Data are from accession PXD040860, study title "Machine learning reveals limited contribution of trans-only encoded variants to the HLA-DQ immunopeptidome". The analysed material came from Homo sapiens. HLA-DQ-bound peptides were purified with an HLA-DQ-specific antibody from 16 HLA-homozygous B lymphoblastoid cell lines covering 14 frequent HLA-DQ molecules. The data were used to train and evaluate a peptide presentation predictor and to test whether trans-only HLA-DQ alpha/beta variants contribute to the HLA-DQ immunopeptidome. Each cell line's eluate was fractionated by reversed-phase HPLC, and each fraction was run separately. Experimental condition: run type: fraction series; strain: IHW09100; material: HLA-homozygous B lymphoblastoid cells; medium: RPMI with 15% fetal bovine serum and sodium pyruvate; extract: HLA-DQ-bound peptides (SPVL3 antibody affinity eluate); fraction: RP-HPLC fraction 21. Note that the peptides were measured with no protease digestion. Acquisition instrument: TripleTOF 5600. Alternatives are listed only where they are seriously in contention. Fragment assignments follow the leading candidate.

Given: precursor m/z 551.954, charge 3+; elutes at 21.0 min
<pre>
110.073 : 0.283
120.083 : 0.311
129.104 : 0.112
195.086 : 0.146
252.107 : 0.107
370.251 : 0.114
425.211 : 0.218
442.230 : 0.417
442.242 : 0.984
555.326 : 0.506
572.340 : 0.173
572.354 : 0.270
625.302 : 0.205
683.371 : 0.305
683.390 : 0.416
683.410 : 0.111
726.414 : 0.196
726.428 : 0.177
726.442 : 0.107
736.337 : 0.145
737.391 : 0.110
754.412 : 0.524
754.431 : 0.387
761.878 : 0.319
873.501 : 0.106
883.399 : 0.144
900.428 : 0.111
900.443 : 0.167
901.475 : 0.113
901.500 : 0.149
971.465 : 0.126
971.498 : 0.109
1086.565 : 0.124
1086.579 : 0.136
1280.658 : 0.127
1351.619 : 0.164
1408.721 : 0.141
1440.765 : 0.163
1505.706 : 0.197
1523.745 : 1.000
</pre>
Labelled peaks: {"Imm-H": 110.073, "Imm-F": 120.083, "int(GH)": 195.086, "int(GHG)": 252.107, "b(4)-NH3": 425.211, "b(4)": 442.242, "b(5)": 555.326, "y(7)": 625.302, "b(6)": 683.390, "a(7)": 726.428, "y(8)-NH3": 736.337, "b(7)-NH3": 737.391, "b(7)": 754.412, "b(15)^2+": 761.878, "a(8)": 873.501, "y(9)-NH3": 883.399, "y(9)": 900.428, "b(8)": 901.500, "y(10)": 971.465, "b(10)": 1086.565, "b(12)": 1280.658, "b(14)": 1408.721, "b(15)-NH3": 1505.706}
Call: RIGDLQAFQGHGAGNL (confident, 99%)
Mods: none | Formula: C71H112N24O22 | Calculated monoisotopic mass: 1652.8383 Da | Explained intensity: 58% | Protein: Amino acid transporter heavy chain SLC3A2 (SLC3A2, P08195) | Location: 226-241 | Protein's organism: Homo sapiens | Measured neutral mass: 1652.840 Da | Order taken from the database: R1-D4, H11-G12, A13-G14